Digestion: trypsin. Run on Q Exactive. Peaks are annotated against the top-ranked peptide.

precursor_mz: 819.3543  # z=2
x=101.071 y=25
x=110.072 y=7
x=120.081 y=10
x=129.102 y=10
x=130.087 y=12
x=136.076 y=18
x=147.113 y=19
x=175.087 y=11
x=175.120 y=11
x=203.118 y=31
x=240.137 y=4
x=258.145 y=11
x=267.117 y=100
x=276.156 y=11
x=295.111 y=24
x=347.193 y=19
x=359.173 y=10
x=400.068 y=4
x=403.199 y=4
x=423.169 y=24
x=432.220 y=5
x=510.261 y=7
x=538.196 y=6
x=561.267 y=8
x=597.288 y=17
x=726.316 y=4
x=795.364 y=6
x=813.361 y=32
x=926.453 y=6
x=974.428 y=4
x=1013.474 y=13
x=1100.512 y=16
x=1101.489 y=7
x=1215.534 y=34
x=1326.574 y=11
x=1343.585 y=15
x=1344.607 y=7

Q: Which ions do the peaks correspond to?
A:
| m/z | ion |
|---|---|
| 147.113 | y1 |
| 276.156 | y2 |
| 347.193 | y3 |
| 510.261 | y4 |
| 597.288 | y5 |
| 813.361 | y7 |
| 926.453 | y8 |
| 1013.474 | y9 |
| 1100.512 | y10 |
| 1215.534 | y11 |
| 1343.585 | y12 |
| 295.111 | b2 |
| 423.169 | b3 |
| 538.196 | b4 |
| 129.102 | y1-H2O |
| 130.087 | y1-NH3 |
| 258.145 | y2-H2O |
| 795.364 | y7-H2O |
| 1326.574 | y12-NH3 |
| 359.173 | b3-CH4SO |
| 267.117 | a2 |
| 101.071 | Q immonium |
| 120.081 | F immonium |
| 136.076 | Y immonium |

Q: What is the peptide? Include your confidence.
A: M(ox)FQDSSLSESYAEK
ID confidence: 0.99

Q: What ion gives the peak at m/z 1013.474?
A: Assignment for m/z 1013.474: y9, i.e. the last 9 residues (SLSESYAEK), charge 1+.

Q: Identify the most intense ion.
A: The ion a2 accounts for m/z 267.117: the first 2 residues (MF), charge 1+, minus CO.

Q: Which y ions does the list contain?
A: y1, y2, y3, y4, y5, y7, y8, y9, y10, y11 and y12.